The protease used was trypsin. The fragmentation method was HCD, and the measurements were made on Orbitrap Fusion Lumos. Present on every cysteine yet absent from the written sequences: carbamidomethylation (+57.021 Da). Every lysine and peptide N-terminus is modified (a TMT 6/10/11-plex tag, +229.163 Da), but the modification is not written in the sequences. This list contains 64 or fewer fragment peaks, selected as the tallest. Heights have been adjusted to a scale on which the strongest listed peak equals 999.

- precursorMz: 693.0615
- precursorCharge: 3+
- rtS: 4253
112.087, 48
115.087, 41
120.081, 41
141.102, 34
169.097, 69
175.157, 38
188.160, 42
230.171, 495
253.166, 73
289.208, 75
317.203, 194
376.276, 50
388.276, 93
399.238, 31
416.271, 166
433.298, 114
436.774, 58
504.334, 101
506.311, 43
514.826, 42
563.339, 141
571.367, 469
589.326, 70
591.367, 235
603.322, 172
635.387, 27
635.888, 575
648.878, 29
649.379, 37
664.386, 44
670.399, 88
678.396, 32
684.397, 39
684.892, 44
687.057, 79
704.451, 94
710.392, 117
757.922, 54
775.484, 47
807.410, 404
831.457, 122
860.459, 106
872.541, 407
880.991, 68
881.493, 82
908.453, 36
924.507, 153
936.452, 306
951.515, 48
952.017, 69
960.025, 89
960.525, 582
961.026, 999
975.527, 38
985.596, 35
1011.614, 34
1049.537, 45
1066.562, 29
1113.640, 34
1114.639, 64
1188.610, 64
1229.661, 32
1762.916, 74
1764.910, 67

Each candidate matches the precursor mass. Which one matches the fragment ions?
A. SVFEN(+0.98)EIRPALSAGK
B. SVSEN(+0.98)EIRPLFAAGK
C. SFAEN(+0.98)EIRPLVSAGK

Chosen: A (SVFEN(+0.98)EIRPALSAGK). The counts of b and y ions that match are 21 for A, 8 for B and 8 for C.

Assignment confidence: 0.99
Fragment assignments: 635.89 y10²⁺; 230.17 tag ion; 571.37 y9²⁺; 872.54 y7; 807.41 b5; 936.45 b6; 591.37 y4; 317.20 b1; 603.32 b8²⁺; 416.27 b2; 563.34 b3; 831.46 y13²⁺; 433.30 y2; 504.33 y3; 704.45 y5; 388.28 a2; 881.49 y14²⁺+i; 687.06 prec-H2O³⁺; 289.21 a1; 169.10 internal PA; 880.99 y14²⁺; 1188.61 b8-NH3; 436.77 y7²⁺; 757.92 y12²⁺; 376.28 y1; 112.09 immonium R-NH3; 775.48 y6; 1049.54 b7; 684.89 y11-NH3²⁺; 506.31 y8-NH3²⁺; 514.83 y8²⁺; 120.08 immonium F; 684.40 y11-H2O²⁺; 908.45 a6; 1011.61 y8-NH3; 141.10 internal PA-CO; 399.24 internal EIR